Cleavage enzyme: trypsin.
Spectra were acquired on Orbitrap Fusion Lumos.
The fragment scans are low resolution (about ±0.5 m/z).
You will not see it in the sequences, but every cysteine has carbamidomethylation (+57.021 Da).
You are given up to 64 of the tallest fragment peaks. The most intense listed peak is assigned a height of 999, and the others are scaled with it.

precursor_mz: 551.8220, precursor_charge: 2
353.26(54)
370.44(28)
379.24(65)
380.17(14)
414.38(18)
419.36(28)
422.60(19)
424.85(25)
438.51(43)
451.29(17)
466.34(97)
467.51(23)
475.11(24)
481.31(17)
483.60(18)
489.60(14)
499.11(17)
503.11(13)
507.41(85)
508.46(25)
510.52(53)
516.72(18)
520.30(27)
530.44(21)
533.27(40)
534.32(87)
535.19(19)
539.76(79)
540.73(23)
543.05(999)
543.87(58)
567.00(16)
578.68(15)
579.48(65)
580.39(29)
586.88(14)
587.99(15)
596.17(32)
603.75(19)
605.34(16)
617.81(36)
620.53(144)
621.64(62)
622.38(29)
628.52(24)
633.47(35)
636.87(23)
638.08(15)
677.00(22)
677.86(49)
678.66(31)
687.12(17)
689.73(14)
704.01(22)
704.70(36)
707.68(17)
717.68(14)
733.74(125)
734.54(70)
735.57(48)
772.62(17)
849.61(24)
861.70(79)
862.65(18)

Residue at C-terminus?
Arginine [R].

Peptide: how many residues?
9 residues.

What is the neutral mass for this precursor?
By the relation M = (m/z − 1.00728) × 2, M is 1101.629 Da.

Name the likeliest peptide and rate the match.
QLQILQGFR
Estimated probability: 0.99

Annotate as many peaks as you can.
b3-NH3+ (353.26), b3+ (370.44), y3+ (379.24), y3+ M+1 (380.17), b4-NH3+ (466.34), b4-NH3+ M+1 (467.51), y4+ (507.41), y4+ M+1 (508.46), p-H2O++ (543.05), b5-NH3+ (579.48), b5-NH3+ M+1 (580.39), y5+ (620.53), y5+ M+1 (621.64), y6+ (733.74), y7+ (861.70), y7+ M+1 (862.65)

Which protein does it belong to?
Pectin acetylesterase (SELMODRAFT_447382, D8SZ00), residues 298 to 306 (other genes whose proteins hold it: 1).